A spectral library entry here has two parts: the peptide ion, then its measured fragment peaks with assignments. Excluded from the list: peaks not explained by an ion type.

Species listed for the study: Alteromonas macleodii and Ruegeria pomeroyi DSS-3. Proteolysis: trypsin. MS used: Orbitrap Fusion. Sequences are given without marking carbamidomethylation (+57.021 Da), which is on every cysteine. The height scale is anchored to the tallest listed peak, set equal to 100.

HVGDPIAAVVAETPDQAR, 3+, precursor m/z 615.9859
	158.092:5 = y(1)-NH3
	171.113:13 = int AV
	171.149:4 = int VV-CO
	173.092:4 = int AE-CO
	175.119:21 = y(1)
	183.149:6 = int PI-CO
	185.092:3 = int DP-CO
	185.128:3 = int IA
	199.144:4 = int VV
	201.087:11 = int AE
	209.140:8 = a(2)
	211.144:4 = int PI
	213.086:8 = int DP
	231.097:4 = int ET
	237.134:10 = b(2)
	242.150:3 = int AAV
	246.156:6 = y(2)
	270.181:3 = int AVV
	282.181:4 = int PIA
	293.650:11 = y(5)++
	300.153:5 = int VAE
	310.163:17 = b(6)++
	335.169:3 = y(6)-H2O++
	341.145:8 = int PDQ
	344.173:3 = y(6)++
	345.682:52 = b(7)++
	353.218:3 = int PIAA
	357.188:5 = y(3)-NH3
	374.214:41 = y(3)
	381.200:39 = b(8)++
	401.203:3 = int VAET
	409.182:28 = b(4)
	412.180:3 = int PDQA
	430.735:19 = b(9)++
	489.236:7 = y(4)
	506.235:19 = b(5)
	569.265:9 = y(5)-NH3
	586.294:66 = y(5)
	591.326:3 = a(6)
	619.319:27 = b(6)
	662.346:3 = y(13)-NH3++
	670.310:3 = y(6)-NH3
	687.341:41 = y(6)
	690.356:44 = b(7)
	719.382:8 = y(14)++
	733.400:7 = a(8)
	761.393:100 = b(8)
	798.373:12 = y(7)-H2O
	816.380:47 = y(7)
	832.468:10 = a(9)
	842.459:3 = b(9)-H2O
	860.463:60 = b(9)
	869.409:11 = y(8)-H2O
	887.420:71 = y(8)
	959.530:8 = b(10)
	968.478:6 = y(9)-H2O
	986.489:40 = y(9)
	1030.566:4 = b(11)
	1085.557:6 = y(10)
	1138.579:4 = y(11)-H2O
Certainty: 0.99

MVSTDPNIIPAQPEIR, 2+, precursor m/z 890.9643
	169.097:4 = int PA
	175.119:14 = y(1)
	187.108:2 = int VS
	203.121:28 = a(2)
	212.103:19 = int PN
	215.138:5 = int EI-CO
	217.082:4 = int TD
	227.103:2 = int PE
	231.116:17 = b(2)
	243.133:2 = int EI
	286.102:8 = int STD-H2O
	288.203:10 = y(2)
	297.155:5 = int PAQ
	304.113:5 = int STD
	318.148:4 = b(3)
	325.186:23 = int PNI
	401.185:2 = b(4)-H2O
	403.182:2 = int VSTD
	438.271:5 = int PNII
	440.213:4 = int DPNI
	497.270:4 = y(4)-NH3
	514.298:16 = y(4)
	516.211:2 = b(5)-H2O
	534.220:9 = b(5)
	745.321:4 = b(7)
	810.446:100 = y(7)
	858.404:6 = b(8)
	906.508:18 = y(8)-NH3
	923.530:26 = y(8)
	1036.621:8 = y(9)
	1150.649:6 = y(10)
	1247.712:50 = y(11)
	1362.747:6 = y(12)
	1463.792:2 = y(13)
	1550.828:5 = y(14)
Certainty: 0.99

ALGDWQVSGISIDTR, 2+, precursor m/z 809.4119
	157.133:38 = a(2)
	158.092:4 = y(1)-NH3
	159.091:42 = Imm-W
	171.113:5 = int LG
	175.119:43 = y(1)
	183.113:13 = int IS-H2O
	185.128:42 = b(2)
	200.139:15 = int QV-CO
	201.123:7 = int IS
	228.134:16 = int QV
	242.149:13 = b(3)
	274.119:7 = int DW-CO
	276.166:90 = y(2)
	286.138:5 = int LGD
	302.113:4 = int DW
	315.143:14 = int WQ
	357.176:16 = b(4)
	391.193:6 = y(3)
	430.170:6 = int DWQ
	591.309:22 = y(5)
	671.312:6 = b(6)
	704.398:5 = y(6)
	761.413:21 = y(7)
	848.446:100 = y(8)
	947.515:50 = y(9)
	1058.553:14 = y(10)-NH3
	1075.571:38 = y(10)
	1261.656:13 = y(11)
Certainty: 0.99

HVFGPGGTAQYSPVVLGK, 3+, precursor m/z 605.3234
	155.081:7 = int GP
	169.133:37 = int PV-CO
	173.092:7 = int TA
	185.092:8 = int SP
	186.123:12 = y(2)-H2O
	197.128:42 = int PV
	200.103:28 = int AQ
	204.134:64 = y(2)
	209.139:55 = a(2)
	212.102:11 = int GPG
	223.107:10 = int YS-CO
	237.134:56 = b(2)
	251.102:9 = int YS
	264.133:8 = int QY-CO
	269.641:13 = b(5)++
	284.160:29 = int SPV
	292.129:6 = int QY
	296.196:49 = int PVV
	298.152:23 = b(6)++
	306.707:30 = y(6)++
	317.218:86 = y(3)
	326.663:10 = b(7)++
	366.192:36 = b(3)-H2O
	368.181:65 = b(8)-H2O++
	377.187:17 = b(8)++
	379.160:6 = int QYS
	383.229:31 = int SPVV
	384.199:22 = b(3)
	403.701:26 = b(9)-H2O++
	409.280:17 = int PVVL
	416.286:57 = y(4)
	441.224:67 = b(4)
	447.223:12 = int YSPV
	467.730:12 = b(10)-H2O++
	486.780:12 = y(9)-H2O++
	515.353:10 = y(5)
	567.299:6 = a(6)
	595.298:28 = b(6)
	612.406:100 = y(6)
	624.325:13 = a(7)
	652.319:52 = b(7)
	699.438:79 = y(7)
	725.374:14 = a(8)
	735.355:72 = b(8)-H2O
	753.366:49 = b(8)
	796.406:10 = a(9)
	806.394:21 = b(9)-H2O
	824.404:29 = b(9)
	862.508:55 = y(8)
	934.451:10 = b(10)-H2O
	952.461:41 = b(10)
	972.555:6 = y(9)-H2O
	973.540:27 = y(9)-NH3
	990.561:22 = y(9)
	1061.601:6 = y(10)
Certainty: 0.99

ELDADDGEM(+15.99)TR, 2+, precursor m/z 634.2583
	157.108:3 = y(1)-H2O
	158.092:8 = y(1)-NH3
	175.119:43 = y(1)
	215.139:100 = a(2)
	225.123:43 = b(2)-H2O
	243.133:9 = b(2)
	259.139:3 = y(2)-NH3
	276.167:9 = y(2)
	302.098:12 = int DAD
	340.150:52 = b(3)-H2O
	358.161:5 = b(3)
	359.203:10 = y(3)-CH4SO
	411.190:9 = b(4)-H2O
	423.202:9 = y(3)
	545.269:31 = y(5)-CH4SO
	552.245:4 = y(4)
	609.266:41 = y(5)
	660.295:32 = y(6)-CH4SO
	706.282:3 = y(6)-H2O
	724.288:38 = y(6)
	775.319:37 = y(7)-CH4SO
	821.307:8 = y(7)-H2O
	839.314:44 = y(7)
	846.358:19 = y(8)-CH4SO
	910.356:17 = y(8)
	961.386:50 = y(9)-CH4SO
	1007.365:3 = y(9)-H2O
	1025.387:40 = y(9)
Certainty: 0.99